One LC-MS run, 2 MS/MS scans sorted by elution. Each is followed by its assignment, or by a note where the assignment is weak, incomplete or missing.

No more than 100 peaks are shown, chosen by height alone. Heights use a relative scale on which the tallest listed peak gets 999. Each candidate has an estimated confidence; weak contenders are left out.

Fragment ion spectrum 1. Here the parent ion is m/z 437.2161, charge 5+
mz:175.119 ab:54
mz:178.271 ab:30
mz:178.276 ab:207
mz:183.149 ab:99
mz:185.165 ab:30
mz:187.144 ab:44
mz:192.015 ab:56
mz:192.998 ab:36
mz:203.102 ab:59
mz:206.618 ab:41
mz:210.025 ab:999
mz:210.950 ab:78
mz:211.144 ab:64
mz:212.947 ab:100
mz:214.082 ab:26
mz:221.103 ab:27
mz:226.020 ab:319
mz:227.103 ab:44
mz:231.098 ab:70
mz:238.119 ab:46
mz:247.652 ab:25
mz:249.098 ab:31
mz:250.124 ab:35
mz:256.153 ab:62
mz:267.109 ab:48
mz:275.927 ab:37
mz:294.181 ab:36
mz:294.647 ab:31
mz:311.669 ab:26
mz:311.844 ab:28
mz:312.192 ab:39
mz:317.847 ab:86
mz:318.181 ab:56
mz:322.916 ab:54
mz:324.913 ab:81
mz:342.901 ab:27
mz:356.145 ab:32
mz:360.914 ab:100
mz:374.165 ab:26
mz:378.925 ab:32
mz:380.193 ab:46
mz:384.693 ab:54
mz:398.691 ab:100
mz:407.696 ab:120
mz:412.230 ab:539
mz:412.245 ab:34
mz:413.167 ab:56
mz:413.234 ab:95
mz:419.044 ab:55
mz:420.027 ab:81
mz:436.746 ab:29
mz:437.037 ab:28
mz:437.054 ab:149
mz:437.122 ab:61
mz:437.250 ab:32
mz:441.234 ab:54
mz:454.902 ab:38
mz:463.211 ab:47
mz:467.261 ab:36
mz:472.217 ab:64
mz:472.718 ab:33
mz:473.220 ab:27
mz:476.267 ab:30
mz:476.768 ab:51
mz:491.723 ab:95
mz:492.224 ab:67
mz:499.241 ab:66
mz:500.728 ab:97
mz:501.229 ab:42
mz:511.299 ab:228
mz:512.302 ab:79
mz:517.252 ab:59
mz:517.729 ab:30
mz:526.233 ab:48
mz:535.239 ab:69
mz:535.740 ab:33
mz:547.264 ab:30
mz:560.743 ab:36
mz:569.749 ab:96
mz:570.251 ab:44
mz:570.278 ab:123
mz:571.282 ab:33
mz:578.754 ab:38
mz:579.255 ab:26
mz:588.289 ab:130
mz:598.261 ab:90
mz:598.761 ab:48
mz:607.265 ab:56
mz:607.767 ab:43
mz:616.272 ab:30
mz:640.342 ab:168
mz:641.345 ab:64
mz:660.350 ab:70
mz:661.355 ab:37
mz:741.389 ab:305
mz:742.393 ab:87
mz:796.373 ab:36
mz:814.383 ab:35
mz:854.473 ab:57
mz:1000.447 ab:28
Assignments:
175.119,y1 +R
412.230,y4 +GT(-18.01)P
206.618,y4^2+
511.299,y5 +V
256.153,y5^2+
640.342,y6 +E
741.389,y7 +T
854.473,y8 +L
476.267,y9^2+ +P
267.109,b2 +EH
380.193,b3 +L
517.252,b4 +H
588.289,b5 +A
294.647,b5^2+
814.383,b7 +PE
407.696,b7^2+
472.217,b8^2+ +E
1000.447,b9 +G
500.728,b9^2+
616.272,b12^2+ +SSG
311.669,y6-H2O^2+
467.261,y9-H2O^2+
249.098,b2-H2O
499.241,b4-H2O
250.124,b4-H2O^2+
570.278,b5-H2O
796.373,b7-H2O
398.691,b7-H2O^2+
463.211,b8-H2O^2+
491.723,b9-H2O^2+
535.239,b10-H2O^2+
578.754,b11-H2O^2+
607.265,b12-H2O^2+
183.149,int PL-CO
203.102,int TE-CO
211.144,int PL
227.103,int PE
231.098,int TE
238.119,int GT(-18.01)P
294.181,int PLT-H2O
312.192,int PLT
356.145,int PEE
413.167,int PEEG
441.234,int PLTE
413.234,y4 13C
472.718,b8^2+ 13C
473.220,b8^2+ 13C2
492.224,b9-H2O^2+ 13C
501.229,b9^2+ 13C
512.302,y5 13C
535.740,b10-H2O^2+ 13C
571.282,b5-H2O 13C
579.255,b11-H2O^2+ 13C
607.767,b12-H2O^2+ 13C
641.345,y6 13C
742.393,y7 13C
Shortlist:
- EHLHAPEEGSSGPLTEVGT(-18.01)PR: good, 85%
Chemical formula: C93H144N28O33
Protein: DNA replication licensing factor MCM3 (MCM3, P24279)
Order taken from the database: E1-H2, P6-E7, S10-G12, G18-P20

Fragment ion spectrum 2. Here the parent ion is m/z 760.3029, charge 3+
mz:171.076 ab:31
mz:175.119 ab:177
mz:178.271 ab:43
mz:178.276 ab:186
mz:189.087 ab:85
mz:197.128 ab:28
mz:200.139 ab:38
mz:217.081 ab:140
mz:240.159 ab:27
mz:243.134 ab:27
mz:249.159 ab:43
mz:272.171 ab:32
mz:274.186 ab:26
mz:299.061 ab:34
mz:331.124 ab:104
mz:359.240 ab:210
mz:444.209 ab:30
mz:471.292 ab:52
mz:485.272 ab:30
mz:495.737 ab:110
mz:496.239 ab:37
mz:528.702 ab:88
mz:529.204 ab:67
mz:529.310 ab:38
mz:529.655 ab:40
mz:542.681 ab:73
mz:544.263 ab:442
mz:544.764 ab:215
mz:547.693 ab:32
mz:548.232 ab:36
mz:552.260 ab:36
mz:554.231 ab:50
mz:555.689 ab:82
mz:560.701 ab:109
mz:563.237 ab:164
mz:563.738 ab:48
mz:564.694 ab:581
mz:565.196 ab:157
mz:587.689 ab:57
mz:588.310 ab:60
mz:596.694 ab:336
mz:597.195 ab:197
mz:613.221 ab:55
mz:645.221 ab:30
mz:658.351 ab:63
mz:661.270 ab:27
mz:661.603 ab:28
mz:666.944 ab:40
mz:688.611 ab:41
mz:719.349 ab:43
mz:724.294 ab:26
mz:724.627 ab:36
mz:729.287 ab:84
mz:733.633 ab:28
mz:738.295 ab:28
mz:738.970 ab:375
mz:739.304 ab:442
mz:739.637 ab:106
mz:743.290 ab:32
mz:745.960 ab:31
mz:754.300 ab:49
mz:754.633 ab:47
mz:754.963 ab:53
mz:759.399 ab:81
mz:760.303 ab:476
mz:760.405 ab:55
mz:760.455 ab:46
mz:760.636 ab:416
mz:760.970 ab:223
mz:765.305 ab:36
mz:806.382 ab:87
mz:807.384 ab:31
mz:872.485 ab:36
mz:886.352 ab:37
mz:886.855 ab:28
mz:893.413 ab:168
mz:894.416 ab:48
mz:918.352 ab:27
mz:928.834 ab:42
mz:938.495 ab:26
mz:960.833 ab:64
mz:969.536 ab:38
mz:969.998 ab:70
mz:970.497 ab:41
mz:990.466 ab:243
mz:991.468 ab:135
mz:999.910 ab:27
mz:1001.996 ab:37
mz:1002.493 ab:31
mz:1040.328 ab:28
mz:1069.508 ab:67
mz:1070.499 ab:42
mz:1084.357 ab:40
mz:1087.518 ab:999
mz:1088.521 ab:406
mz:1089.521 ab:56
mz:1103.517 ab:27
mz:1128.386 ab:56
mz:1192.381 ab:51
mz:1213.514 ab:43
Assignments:
175.119,y1 +R
359.240,y3 +AL
588.310,y5 +ND
719.349,y6 +M
806.382,y7 +S
893.413,y8 +S
990.466,y9 +P
495.737,y9^2+
1087.518,y10 +P
544.263,y10^2+
918.352,y16^2+
217.081,b2 +SE
331.124,b3 +N
444.209,b4 +L
1192.381,b10
1069.508,y10-H2O
886.352,y16-CH4SO^2+
1128.386,b10-CH4SO
189.087,a2
738.970,p-CH4SO^3+
754.300,p-H2O^3+
760.303,p^3+
496.239,y9^2+ 13C
544.764,y10^2+ 13C
739.304,p-CH4SO^3+ 13C
739.637,p-CH4SO^3+ 13C2
754.633,p-H2O^3+ 13C
754.963,p-H2O^3+ 13C2
760.636,p^3+ 13C
760.970,p^3+ 13C2
807.384,y7 13C
886.855,y16-CH4SO^2+ 13C
894.416,y8 13C
991.468,y9 13C
1088.521,y10 13C
1089.521,y10 13C2
Shortlist:
- SENLM(+15.99)DTTMDPPSSMNDALR with a calcium ion in place of two protons (+37.947 Da) (unlocalised): tentative, 55%
- SENLMDTTM(+15.99)DPPSSMNDALR plus a calcium ion in place of two protons (+37.947 Da), site not determined: speculative, 35%
Protein: DNA replication licensing factor MCM7 (MCM7, P38132)

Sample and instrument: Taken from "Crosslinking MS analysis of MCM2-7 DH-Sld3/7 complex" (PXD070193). Material from Saccharomyces cerevisiae was analysed. The sample: run type: fraction series; material: purified MCM2-7 double hexamer-Sld3/Sld7 protein complex; treatment: BS3 crosslinking; dose: 5 mM BS3; extract: tryptic peptides, size exclusion enriched crosslinked peptides; fraction: SEC fraction 9. For digestion, trypsin was used. The mass spectrometer used for acquisition was Orbitrap Fusion Lumos.